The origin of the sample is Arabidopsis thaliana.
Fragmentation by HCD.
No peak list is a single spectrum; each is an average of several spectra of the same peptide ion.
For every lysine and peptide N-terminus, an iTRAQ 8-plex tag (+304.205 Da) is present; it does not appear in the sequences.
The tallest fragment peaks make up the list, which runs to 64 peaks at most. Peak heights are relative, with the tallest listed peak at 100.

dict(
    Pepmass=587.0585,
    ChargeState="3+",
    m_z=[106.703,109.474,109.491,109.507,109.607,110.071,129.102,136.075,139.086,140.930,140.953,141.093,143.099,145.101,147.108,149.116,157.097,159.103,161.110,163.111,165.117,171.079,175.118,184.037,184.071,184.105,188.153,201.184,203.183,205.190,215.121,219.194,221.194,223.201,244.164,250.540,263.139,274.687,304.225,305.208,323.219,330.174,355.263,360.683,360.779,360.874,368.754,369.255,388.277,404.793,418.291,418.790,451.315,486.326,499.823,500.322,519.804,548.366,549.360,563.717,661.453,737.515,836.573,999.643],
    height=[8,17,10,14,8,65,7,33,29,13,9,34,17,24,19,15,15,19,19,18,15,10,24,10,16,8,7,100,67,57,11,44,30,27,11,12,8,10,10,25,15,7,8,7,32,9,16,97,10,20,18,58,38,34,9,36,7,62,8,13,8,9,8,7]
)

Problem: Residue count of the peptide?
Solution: 7 residues.

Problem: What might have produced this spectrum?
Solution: KVYVLPK (confident, 98%)

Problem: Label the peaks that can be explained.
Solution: y1 +K 451.315; y2 +P 548.366; y2 2+ 274.687; y3 +L 661.453; b1 +K 737.515; b1 2+ 369.255; b2 +V 836.573; b2 2+ 418.790; b3 +Y 999.643; b3 2+ 500.322; Y immonium 136.075; tag ion 305.208; y2 13C 549.360

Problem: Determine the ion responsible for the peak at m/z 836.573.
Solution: At m/z 836.573: b2, corresponding to the first 2 residues (KV), charge 1+.

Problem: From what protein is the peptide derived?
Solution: Adenosylhomocysteinase 1 (SAHH1, O23255), residues 435 to 441 (not unique: other genes encoding it, 1).

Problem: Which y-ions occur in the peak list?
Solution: y1, y2 and y3.

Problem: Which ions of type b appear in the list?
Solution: b1, b2 and b3.